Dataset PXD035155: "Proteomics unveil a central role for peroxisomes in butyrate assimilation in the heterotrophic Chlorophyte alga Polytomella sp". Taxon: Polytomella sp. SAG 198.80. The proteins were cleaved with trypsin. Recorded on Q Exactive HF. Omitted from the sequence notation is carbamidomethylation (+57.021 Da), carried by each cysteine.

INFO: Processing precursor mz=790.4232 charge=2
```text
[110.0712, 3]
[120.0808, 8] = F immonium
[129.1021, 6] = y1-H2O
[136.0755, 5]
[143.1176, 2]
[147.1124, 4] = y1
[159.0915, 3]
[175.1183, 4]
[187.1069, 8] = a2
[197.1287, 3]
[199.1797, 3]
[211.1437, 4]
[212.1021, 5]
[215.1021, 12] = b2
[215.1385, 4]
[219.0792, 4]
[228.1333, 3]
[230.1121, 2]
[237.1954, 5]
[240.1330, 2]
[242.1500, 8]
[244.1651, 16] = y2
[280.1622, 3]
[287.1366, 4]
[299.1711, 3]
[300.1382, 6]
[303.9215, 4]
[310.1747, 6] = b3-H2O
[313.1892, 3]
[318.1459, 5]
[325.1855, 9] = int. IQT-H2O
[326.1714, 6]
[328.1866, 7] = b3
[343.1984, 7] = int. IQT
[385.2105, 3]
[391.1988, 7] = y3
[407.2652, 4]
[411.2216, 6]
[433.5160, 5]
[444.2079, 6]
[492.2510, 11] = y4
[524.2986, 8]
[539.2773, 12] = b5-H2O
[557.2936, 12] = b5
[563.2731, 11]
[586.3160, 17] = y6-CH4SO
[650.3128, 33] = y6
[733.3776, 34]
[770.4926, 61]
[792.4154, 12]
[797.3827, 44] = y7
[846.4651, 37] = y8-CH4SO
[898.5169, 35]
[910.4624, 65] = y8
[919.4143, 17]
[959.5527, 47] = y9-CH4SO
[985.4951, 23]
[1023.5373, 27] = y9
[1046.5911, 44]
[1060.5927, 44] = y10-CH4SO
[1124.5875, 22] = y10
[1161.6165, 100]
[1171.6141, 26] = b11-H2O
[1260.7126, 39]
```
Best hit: DVIQTLLFSATM[Oxidation]PK
P(correct): 0.99
Alternative assignments: none in contention
Modifications: oxidation on M12 | Chemical formula: C71H118N16O22S | Calculated mass: 1578.8327 Da | Precursor mass error: -0.6 ppm | Bonds covered: 11 of 13 | From protein: RNA helicase (PPAR00522_LOCUS5932, A0A7S0UVH6) | Position in protein: 279-292 | Residues whose order the peaks leave open: D1-V2, S9-A10